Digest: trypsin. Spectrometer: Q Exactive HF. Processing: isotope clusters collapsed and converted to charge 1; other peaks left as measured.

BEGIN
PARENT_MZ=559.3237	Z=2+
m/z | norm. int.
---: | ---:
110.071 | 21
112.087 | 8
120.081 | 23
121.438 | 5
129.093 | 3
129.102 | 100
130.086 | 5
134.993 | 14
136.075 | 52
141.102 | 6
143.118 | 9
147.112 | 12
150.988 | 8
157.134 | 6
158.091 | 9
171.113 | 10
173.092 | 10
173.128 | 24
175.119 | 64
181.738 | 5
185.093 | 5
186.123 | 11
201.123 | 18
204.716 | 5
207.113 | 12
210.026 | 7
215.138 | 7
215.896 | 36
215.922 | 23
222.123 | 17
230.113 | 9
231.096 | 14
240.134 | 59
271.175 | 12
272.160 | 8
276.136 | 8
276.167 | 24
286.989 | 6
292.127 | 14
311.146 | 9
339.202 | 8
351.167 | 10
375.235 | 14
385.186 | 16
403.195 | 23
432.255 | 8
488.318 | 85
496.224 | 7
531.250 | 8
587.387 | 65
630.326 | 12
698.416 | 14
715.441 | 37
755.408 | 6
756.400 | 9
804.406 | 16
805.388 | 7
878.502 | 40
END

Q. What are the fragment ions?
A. 175.119 is y1 | 276.167 is y2 | 375.235 is y3 | 488.318 is y4 | 587.387 is y5 | 715.441 is y6 | 878.502 is y7 | 240.134 is b2 | 403.195 is b3 | 531.250 is b4 | 630.326 is b5 | 158.091 is y1-NH3 | 698.416 is y6-NH3 | 222.123 is b2-H2O | 385.186 is b3-H2O | 173.128 is VT-CO internal | 201.123 is VT internal | 292.127 is YQ internal | 112.087 is imm. R-NH3 | 136.075 is imm. Y

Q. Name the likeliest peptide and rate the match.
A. {"(-17.03)-QKYQVLVTR": "99%"}